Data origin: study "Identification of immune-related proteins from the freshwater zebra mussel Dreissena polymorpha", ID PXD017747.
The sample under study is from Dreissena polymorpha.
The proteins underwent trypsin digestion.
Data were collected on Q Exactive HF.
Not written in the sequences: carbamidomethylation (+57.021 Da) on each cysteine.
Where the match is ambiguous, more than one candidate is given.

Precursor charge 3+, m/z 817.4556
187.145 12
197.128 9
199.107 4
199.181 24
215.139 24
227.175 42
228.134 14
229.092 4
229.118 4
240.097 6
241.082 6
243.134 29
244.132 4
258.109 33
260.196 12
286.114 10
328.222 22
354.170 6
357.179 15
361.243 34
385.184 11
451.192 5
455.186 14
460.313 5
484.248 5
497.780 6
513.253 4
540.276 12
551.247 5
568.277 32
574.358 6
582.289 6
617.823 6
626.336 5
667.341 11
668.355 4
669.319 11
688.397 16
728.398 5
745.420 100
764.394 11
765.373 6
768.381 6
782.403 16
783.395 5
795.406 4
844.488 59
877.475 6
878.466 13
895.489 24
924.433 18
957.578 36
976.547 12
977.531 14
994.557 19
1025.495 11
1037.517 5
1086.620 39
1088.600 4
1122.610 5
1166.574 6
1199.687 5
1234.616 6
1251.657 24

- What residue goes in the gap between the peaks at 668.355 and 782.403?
  gap=114.048; residue=asparagine (N); residue mass=114.043

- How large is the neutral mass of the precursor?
  The neutral mass is 2449.345 Da, from (m/z − 1.00728) × 3.

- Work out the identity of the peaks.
  187.145  internal LT-CO
197.128  internal LT-H2O
199.107  internal TP
199.181  a2
215.139  internal LT
227.175  b2
228.134  internal NI
229.092  internal NN
240.097  internal QE-H2O
243.134  internal EI
258.109  internal QE
260.196  y2
286.114  internal GNN
328.222  b3
357.179  internal VQE
361.243  y3
385.184  internal VGNN
455.186  internal PENN
460.313  y4
574.358  y5
667.341  internal PENNIV
668.355  b6
688.397  y6
728.398  y7-NH3
745.420  y7
764.394  b7-H2O
765.373  b7-NH3
782.403  b7
844.488  y8
877.475  b8-H2O
878.466  b8-NH3
895.489  b8
957.578  y9
976.547  b9-H2O
977.531  b9-NH3
994.557  b9
1086.620  y10
1122.610  b10
1199.687  y11
1251.657  b11

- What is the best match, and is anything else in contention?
    LLTPENNIVQEIEIVGNNVTLK | 99%

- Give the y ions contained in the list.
  y2, y3, y4, y5, y6, y7, y8, y9, y10 and y11.